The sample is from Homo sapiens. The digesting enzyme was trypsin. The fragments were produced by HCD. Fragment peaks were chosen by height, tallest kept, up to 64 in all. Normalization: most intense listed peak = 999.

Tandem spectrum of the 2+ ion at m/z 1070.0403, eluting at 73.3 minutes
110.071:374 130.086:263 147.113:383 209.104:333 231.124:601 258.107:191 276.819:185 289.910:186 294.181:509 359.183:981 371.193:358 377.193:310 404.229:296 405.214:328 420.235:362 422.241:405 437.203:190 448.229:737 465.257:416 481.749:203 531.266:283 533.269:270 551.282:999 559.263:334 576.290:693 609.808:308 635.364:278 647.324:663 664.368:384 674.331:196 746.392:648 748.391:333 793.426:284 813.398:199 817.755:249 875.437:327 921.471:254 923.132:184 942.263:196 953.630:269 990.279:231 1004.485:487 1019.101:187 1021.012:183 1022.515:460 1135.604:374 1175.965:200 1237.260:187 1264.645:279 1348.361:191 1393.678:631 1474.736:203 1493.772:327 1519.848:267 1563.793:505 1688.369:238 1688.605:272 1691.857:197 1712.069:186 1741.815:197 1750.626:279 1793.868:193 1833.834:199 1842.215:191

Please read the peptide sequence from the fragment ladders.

Since the precursor at m/z 1070.0403 has charge 2+, its neutral mass is 2138.066 Da.

y series from the C-terminal end, starting value H2O + H+ (19.018):
y1 147.113: +128.095 = K
y2 294.181: +147.068 = F
y3 422.241: +128.060 = Q
y4 551.282: +129.041 = E
y5 664.368: +113.086 = L/I
y7 921.471: +257.103 = a gap (could be A + W, or C(+57.02) + P, or E + Q, in either order)
y8 1022.515: +101.044 = T
y9 1135.604: +113.089 = L/I
y10 1264.645: +129.041 = E
y11 1393.678: +129.033 = E
y13 1563.793: +170.115 = a gap (could be A + V, or G + L/I, in either order)
y14 1691.857: +128.064 = Q
Remaining mass between the last y ion and MH+: 447.22 = an unread stretch

b series, N-terminal residue first, counted from a proton (1.007):
b 377.193: +376.186 = an unread stretch
b 448.229: +71.036 = A
b 576.290: +128.061 = Q
b 647.324: +71.034 = A
b 746.392: +99.068 = V
b 875.437: +129.045 = E
b 1004.485: +129.048 = E

Reading, N- to C-terminus: <gap 376.186>AQAVEELT<gap 257.103>LEQFK (unresolved stretches are given as masses). L = Leu or Ile.

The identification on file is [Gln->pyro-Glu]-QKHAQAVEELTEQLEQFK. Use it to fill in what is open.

[Gln->pyro-Glu]-QKH weighs 376.186, for the gap of 376.186.
EQ weighs 257.101, for the gap of 257.103.
Calculated mass 2138.064 Da; observed 2138.066 Da.

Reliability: 0.99
Interpreted peaks:
110.071  Imm-H
130.086  y1-NH3
147.113  y1
209.104  internal-HA
258.107  internal-EQ
294.181  y2
359.183  b3-H2O
371.193  internal-EQL
377.193  b3
404.229  y3-H2O
405.214  y3-NH3
420.235  a4
422.241  y3
448.229  b4
465.257  internal-KHAQ
533.269  y4-H2O
551.282  y4
559.263  b5-NH3
576.290  b5
609.808  b11^2
647.324  b6
664.368  y5
674.331  b12^2
746.392  b7
875.437  b8
921.471  y7
1004.485  b9
1022.515  y8
1135.604  y9
1264.645  y10
1393.678  y11
1474.736  y12-H2O
1563.793  y13
1691.857  y14